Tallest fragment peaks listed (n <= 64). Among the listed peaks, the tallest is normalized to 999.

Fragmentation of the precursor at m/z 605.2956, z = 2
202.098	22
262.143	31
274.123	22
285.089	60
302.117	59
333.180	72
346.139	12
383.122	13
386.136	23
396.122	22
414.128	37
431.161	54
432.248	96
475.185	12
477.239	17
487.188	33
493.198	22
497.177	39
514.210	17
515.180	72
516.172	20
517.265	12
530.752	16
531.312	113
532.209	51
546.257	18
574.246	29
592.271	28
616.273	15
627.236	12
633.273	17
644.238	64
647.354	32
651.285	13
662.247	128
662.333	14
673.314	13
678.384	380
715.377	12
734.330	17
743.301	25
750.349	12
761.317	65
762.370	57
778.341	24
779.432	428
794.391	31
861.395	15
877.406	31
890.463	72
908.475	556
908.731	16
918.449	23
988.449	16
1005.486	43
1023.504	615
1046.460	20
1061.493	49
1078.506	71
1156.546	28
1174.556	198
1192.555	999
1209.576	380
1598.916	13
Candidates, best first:
1. WDETFVVADK: 99%
Mods: none
Elemental formula: C56H80N12O18
Precursor mass error: +4.4 ppm
Intensity explained: 56%
Backbone bonds with an ion: 8 of 9
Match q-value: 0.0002
Residues whose order the peaks leave open: D9-K10
Annotation:
y2: 262.143
a2: 274.123
b2: 302.117
y3: 333.180
b3: 431.161
y4: 432.248
int(ETFV): 477.239
int(DETF): 493.198
y5: 531.312
b4: 532.209
y6: 678.384
a6: 750.349
b6: 778.341
y7: 779.432
b7: 877.406
y8-H2O: 890.463
y8: 908.475
y9-H2O: 1005.486
y9: 1023.504
p: 1209.576

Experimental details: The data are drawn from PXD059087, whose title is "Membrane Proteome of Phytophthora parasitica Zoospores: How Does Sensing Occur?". The sample was prepared from Phytophthora nicotianae. Experimental condition: material: zoospore flagella membrane fraction; time: zoospore stage; medium: V8 liquid medium, then 2% water agar for 7 days, zoospores released in water; extract: membrane-enriched (Mem-PER), SDS-PAGE gel band in-gel tryptic digest. Proteolysis: trypsin. Mass spectrometer: timsTOF Pro.